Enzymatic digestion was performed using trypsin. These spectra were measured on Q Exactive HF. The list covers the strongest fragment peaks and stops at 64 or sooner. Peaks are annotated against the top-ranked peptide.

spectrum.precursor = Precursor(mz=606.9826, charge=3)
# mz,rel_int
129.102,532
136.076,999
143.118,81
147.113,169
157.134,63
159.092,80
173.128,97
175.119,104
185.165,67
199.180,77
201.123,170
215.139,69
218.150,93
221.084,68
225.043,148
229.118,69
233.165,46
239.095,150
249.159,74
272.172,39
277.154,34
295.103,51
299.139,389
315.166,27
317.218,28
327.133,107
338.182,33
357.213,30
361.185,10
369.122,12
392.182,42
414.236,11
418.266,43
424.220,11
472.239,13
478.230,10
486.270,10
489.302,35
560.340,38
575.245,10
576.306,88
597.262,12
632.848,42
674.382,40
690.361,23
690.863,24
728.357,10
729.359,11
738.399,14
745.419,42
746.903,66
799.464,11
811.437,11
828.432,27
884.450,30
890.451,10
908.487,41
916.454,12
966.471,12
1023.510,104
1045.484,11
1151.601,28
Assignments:
m/z 136.08: imm. Y
m/z 129.10: y1-H2O
m/z 299.14: a2
m/z 201.12: y2-NH3
m/z 147.11: y1
m/z 327.13: b2
m/z 1023.51: y10
m/z 218.15: y2
m/z 576.31: y11 2+
m/z 249.16: YI-CO internal
m/z 229.12: ID internal
m/z 746.90: y14 2+
m/z 418.27: y4
m/z 392.18: YID internal
m/z 632.85: y12 2+
m/z 745.42: y8
m/z 908.49: y9
m/z 674.38: y7
m/z 560.34: y6
m/z 489.30: y5
m/z 277.15: YI internal
m/z 357.21: DIK internal
m/z 317.22: y3
m/z 1151.60: y11
m/z 828.43: y15 2+
m/z 690.86: y13 2+ 13C
m/z 690.36: y13 2+
m/z 472.24: DIKD internal
m/z 478.23: KDYA internal
Possible sequences:
#1 YYIDIKDYANAATVAK | 99%
Mods: none
Molecular formula: C84H127N19O26
Monoisotopic mass: 1817.9200 Da
Precursor error: +3.3 ppm
Explained intensity: 71%
Cleavages seen: 15 of 15
Order not fixed by the main ion series: none